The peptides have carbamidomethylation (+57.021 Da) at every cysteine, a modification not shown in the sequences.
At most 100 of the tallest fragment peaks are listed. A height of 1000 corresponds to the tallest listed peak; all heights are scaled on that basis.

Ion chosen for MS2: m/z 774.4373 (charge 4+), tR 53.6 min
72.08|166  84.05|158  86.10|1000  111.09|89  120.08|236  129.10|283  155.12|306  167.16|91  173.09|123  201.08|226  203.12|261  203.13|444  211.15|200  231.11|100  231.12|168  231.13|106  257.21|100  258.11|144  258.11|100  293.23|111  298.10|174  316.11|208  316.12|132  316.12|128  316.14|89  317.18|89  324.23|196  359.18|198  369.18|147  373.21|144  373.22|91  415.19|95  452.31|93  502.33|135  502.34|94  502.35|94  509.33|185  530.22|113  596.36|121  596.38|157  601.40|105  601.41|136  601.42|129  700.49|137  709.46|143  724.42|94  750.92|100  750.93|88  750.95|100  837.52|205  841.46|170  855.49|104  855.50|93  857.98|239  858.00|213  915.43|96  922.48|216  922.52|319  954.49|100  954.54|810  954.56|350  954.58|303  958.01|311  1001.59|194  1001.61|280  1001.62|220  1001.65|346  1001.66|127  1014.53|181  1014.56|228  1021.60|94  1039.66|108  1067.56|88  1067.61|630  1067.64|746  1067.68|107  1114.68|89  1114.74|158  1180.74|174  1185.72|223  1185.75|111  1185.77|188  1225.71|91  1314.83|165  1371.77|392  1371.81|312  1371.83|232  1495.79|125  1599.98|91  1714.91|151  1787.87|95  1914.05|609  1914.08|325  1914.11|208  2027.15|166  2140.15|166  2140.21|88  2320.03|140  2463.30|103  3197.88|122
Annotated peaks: 72.08: imm(V) | 86.10: imm(L/I) | 129.10: y1-18 | 231.11: b2 | 258.11: internal GEA | 324.23: internal PLL | 359.18: b3 | 373.21: internal ALST | 502.33: y4 | 601.41: y5 | 750.93: y14^2+ | 841.46: b8 | 857.98: y16^2+ | 954.54: b9 | 958.01: y18^2+ | 1001.62: y9 | 1014.56: y19^2+ | 1067.64: b10 | 1114.74: y10 | 1185.75: y11 | 1371.83: y13
Sequence: VMQSGKPLLIIAEDVEGEALSTLVVNKIK
Posterior probability: 99%
Other possibilities: none close
Modified residues: none; Theoretical neutral mass: 3093.7359 Da; Share of listed intensity explained: 30%; From protein: Chaperonin GroEL (groL, A0A423V5M7); Neutral mass: 3093.720 Da

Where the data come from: The sample was prepared from Streptomyces globisporus. Sample details: material: mycelium; setting: rhizosphere isolate of wild medicinal plants; medium: ISP-4 broth; time: 3 days growth; extract: intracellular proteins, tryptic digest. Digestion was done with trypsin. Spectrometer: TripleTOF 5600.